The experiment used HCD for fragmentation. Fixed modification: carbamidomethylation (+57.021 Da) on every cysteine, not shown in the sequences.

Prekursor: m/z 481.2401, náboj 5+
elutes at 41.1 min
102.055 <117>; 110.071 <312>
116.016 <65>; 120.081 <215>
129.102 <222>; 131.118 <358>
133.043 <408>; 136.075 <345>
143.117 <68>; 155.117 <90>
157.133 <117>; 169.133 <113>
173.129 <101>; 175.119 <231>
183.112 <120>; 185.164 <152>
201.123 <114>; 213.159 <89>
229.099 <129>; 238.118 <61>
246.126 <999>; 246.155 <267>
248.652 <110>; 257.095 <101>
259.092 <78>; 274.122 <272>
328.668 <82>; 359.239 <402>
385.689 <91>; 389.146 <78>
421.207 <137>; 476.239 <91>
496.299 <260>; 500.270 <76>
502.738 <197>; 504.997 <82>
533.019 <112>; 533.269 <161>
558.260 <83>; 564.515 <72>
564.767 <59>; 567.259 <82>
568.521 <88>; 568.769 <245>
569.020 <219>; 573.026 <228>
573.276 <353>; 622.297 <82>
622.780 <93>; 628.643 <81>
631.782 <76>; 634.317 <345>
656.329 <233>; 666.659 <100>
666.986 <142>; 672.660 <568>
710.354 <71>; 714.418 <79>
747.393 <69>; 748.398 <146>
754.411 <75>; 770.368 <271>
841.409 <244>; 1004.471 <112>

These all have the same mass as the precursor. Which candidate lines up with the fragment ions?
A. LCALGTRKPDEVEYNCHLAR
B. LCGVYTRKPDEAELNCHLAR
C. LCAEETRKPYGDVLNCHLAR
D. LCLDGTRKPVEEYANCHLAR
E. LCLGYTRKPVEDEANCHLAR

D
Number of matched b and y ions: 11 for A, 11 for B, 11 for C, 19 for D and 14 for E.

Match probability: 99%
Labelled peaks: 102.055 = imm. E, 110.071 = imm. H, 133.043 = imm. C(cam), 136.075 = imm. Y, 175.119 = y1, 246.126 = a2, 246.155 = y2, 248.652 = y4^2, 259.092 = internal EE, 274.122 = b2, 328.668 = y5^2, 359.239 = y3, 385.689 = y6^2, 389.146 = internal CLD, 421.207 = y7^2, 496.299 = y4, 502.738 = y8^2, 558.260 = y9-H2O^2, 567.259 = y9^2, 622.780 = y10-H2O^2, 631.782 = y10^2, 634.317 = y16^3, 656.329 = y5, 672.660 = y17^3, 710.354 = y18^3, 770.368 = y6, 841.409 = y7, 1004.471 = y8